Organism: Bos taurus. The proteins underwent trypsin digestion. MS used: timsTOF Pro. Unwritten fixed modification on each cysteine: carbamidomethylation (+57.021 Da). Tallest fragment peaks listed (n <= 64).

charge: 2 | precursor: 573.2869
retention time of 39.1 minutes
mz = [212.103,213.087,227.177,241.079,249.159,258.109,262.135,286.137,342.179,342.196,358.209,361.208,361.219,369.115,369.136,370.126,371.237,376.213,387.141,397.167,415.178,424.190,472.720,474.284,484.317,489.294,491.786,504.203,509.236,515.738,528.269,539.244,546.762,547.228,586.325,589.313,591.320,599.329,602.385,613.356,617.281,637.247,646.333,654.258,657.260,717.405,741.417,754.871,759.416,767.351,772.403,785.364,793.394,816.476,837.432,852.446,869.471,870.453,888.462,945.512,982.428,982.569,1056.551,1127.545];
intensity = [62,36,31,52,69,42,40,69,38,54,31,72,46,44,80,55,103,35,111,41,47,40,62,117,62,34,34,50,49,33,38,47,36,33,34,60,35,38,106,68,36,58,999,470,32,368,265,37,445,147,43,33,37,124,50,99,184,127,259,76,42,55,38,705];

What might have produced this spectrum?
QEELGDLVDK 0.99

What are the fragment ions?
b2-NH3 at 241.079, b2 at 258.109, y2 at 262.135, int. LGD at 286.137, y3 at 361.208, b3-H2O at 369.136, b3-NH3 at 370.126, b3 at 387.141, int. ELGD at 415.178, y4 at 474.284, b5-H2O at 539.244, y5 at 589.313, y6 at 646.333, b6-H2O at 654.258, y7-H2O at 741.417, y7 at 759.416, b7-H2O at 767.351, b7 at 785.364, y8-H2O at 870.453, y8 at 888.462, b9-NH3 at 982.428

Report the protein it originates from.
Huntingtin-interacting protein 1 (HIP1, F1MWF0), residues 777 to 786.

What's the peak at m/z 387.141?
The identity of the m/z 387.141 peak is b3: the first 3 residues (QEE), charge 1+.

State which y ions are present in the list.
y2, y3, y4, y5, y6, y7 and y8.

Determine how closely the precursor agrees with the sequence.
Taking 573.2879 as the calculated m/z, the error equals -1.7 ppm.